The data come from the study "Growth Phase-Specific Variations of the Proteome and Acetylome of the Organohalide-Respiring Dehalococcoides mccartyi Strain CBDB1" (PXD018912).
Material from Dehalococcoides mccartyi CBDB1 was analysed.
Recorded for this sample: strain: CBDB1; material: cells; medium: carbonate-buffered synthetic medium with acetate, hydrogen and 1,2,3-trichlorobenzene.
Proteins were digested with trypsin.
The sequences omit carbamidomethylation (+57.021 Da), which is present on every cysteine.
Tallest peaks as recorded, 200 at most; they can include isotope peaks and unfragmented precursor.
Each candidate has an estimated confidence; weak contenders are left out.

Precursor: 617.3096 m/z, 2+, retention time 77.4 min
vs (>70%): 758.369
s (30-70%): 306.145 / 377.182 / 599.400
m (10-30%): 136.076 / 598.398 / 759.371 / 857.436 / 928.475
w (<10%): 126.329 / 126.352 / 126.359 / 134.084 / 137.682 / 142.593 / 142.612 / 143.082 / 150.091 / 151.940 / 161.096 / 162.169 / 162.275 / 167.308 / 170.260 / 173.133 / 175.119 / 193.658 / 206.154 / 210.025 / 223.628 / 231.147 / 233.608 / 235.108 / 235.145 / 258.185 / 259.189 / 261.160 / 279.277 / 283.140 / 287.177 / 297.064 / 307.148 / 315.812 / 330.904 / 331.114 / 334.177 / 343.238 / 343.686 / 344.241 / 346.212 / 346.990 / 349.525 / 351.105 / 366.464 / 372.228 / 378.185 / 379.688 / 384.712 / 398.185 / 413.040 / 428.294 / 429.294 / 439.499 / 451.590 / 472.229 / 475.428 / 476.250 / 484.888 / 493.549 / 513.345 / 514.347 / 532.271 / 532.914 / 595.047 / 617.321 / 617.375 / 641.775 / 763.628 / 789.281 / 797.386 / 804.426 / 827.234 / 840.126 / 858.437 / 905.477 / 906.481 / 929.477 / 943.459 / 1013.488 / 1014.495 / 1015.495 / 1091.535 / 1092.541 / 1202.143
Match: [Carbamyl]-VYAVPEEIDR (fairly confident)
Modifications: carbamylation on the N-terminus
Monoisotopic mass: 1232.6037 Da
Precursor error: +0.8 ppm
Share of listed intensity explained: 57%
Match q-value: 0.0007
Residues whose order the peaks leave open: P5-E6, E7-D9
Peak annotations:
136.076,immonium Y
143.082,b1
175.119,y1
235.108,int YA
306.145,b2
307.148,b2 isotope
334.177,int YAV
377.182,b3
378.185,b3 isotope
379.688,y6++
476.250,b4
532.271,y4
758.369,y6
759.371,y6 isotope
857.436,y7
858.437,y7 isotope
928.475,y8
929.477,y8 isotope
1091.535,y9
1092.541,y9 isotope